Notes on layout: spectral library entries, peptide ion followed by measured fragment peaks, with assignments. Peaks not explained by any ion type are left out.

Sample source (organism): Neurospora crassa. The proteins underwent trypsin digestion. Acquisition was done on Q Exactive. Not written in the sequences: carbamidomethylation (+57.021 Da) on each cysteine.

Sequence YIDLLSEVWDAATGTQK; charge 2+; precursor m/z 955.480
101.07	3.4% [imm Q],
102.06	1.4% [imm E],
129.10	5.5% [y1-H2O],
130.09	2.7% [y1-NH3],
136.08	71.2% [imm Y],
147.11	3.9% [y1],
159.09	6.4% [imm W],
183.11	3.5% [int(LS-H2O)],
199.07	1.2% [int(SE-H2O)],
199.18	4.8% [int(LL-CO)],
201.12	17.4% [int(LS)],
212.10	2.4% [int(TQ-H2O)],
217.08	5.1% [int(SE)],
227.18	5.1% [int(LL)],
229.12	25.0% [int(ID)],
230.11	4.1% [int(TQ)],
249.16	69.7% [a2],
257.16	5.7% [y2-H2O],
258.14	9.6% [y2-NH3],
259.14	1.3% [b2-H2O],
269.12	3.6% [int(GTQ-H2O)],
275.17	6.4% [y2],
277.15	32.6% [b2],
286.15	1.4% [int(VW)],
287.14	1.3% [int(GTQ)],
298.14	2.9% [int(SEV-H2O)],
302.11	3.7% [int(WD)],
314.21	2.9% [int(LLS)],
316.15	7.0% [int(SEV)],
342.20	33.9% [int(IDL)],
373.15	3.4% [int(WDA)],
376.22	8.0% [y3],
388.18	2.7% [int(TGTQ)],
392.18	100.0% [b3],
401.18	3.2% [int(VWD)],
415.23	8.5% [y4-H2O],
429.23	4.6% [int(DLLS)],
433.24	21.3% [y4],
444.19	1.3% [int(WDAA)],
455.28	2.2% [int(IDLL)],
477.27	13.5% [a4],
505.27	17.3% [b4],
516.28	6.7% [y5-H2O],
534.29	29.7% [y5],
587.32	3.6% [y6-H2O],
590.35	2.8% [a5],
605.33	17.3% [y6],
618.35	2.2% [b5],
658.36	4.4% [y7-H2O],
676.36	21.6% [y7],
773.38	3.2% [y8-H2O],
774.37	1.3% [y8-NH3],
791.39	18.6% [y8],
959.46	4.2% [y9-H2O],
960.45	2.5% [y9-NH3],
977.47	25.9% [y9],
1076.54	11.5% [y10],
1187.56	1.3% [y11-H2O],
1205.59	4.5% [y11],
1274.59	1.4% [y12-H2O],
1275.59	1.5% [y12-NH3],
1292.61	14.1% [y12]
ID confidence: firm, 99%

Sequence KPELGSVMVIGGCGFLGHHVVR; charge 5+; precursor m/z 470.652
104.05	43.7% [imm M],
110.07	30.9% [imm H],
115.05	5.9% [int(GG)],
120.08	100.0% [imm F],
133.04	25.3% [imm C(cam)],
143.12	6.5% [int(LG-CO)],
159.11	10.7% [int(SV-CO)],
171.11	12.1% [int(LG)],
175.12	62.3% [y1],
177.10	11.4% [int(GF-CO)],
185.17	34.3% [int(VI-CO)],
187.11	6.3% [int(SV)],
195.09	7.6% [int(GH)],
203.12	40.7% [int(VM-CO)],
205.10	6.0% [int(GF)],
213.16	7.8% [int(VI)],
218.06	7.9% [int(GC)],
226.15	8.1% [b2],
227.10	12.8% [int(PE)],
231.12	17.5% [int(VM)],
240.13	24.2% [int(LGS-H2O)],
255.66	5.7% [y4++],
258.14	17.8% [int(LGS)],
274.19	16.1% [y2],
275.08	10.8% [int(GGC)],
324.19	13.5% [y5++],
340.19	7.0% [int(PEL)],
352.70	19.1% [y6++],
373.26	23.2% [y3],
409.24	32.5% [y7++],
482.78	9.0% [y8++],
510.32	50.2% [y4],
511.29	32.8% [y9++],
525.31	8.6% [b5],
584.35	6.9% [a6],
591.30	12.9% [y10++],
594.33	16.3% [b6-H2O],
612.34	36.8% [b6],
619.82	10.8% [y11++],
647.38	18.6% [y5],
648.32	52.1% [y12++],
693.40	9.1% [b7-H2O],
704.40	50.8% [y6],
704.87	10.0% [y13++],
711.40	42.3% [b7],
817.48	27.6% [y7],
842.45	22.9% [b8],
941.51	10.1% [b9],
964.54	7.4% [y8],
1021.58	11.2% [y9]
ID confidence: firm, 99%

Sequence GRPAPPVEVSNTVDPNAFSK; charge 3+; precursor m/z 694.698
102.06	36.1% [imm E],
112.09	5.6% [imm R-NH3],
120.08	6.7% [imm F],
129.10	65.7% [y1-H2O],
130.09	13.2% [y1-NH3],
147.11	23.1% [y1],
234.15	17.4% [y2],
240.14	40.2% [b5++],
283.14	28.5% [int(PNA)],
288.67	38.7% [b6++],
326.17	16.4% [int(PVE)],
327.13	15.3% [int(DPN)],
381.21	15.5% [y3],
382.22	27.2% [b4],
398.17	6.2% [int(DPNA)],
402.72	20.7% [b8++],
452.26	21.9% [y4],
549.27	5.7% [y5-NH3],
647.40	18.2% [a7],
663.35	100.0% [y6],
675.39	32.1% [b7],
776.44	14.3% [a8],
778.36	24.5% [y7],
804.43	98.4% [b8],
875.51	14.7% [a9],
877.43	18.8% [y8],
903.50	14.5% [b9],
978.48	7.0% [y9]
ID confidence: good, 90%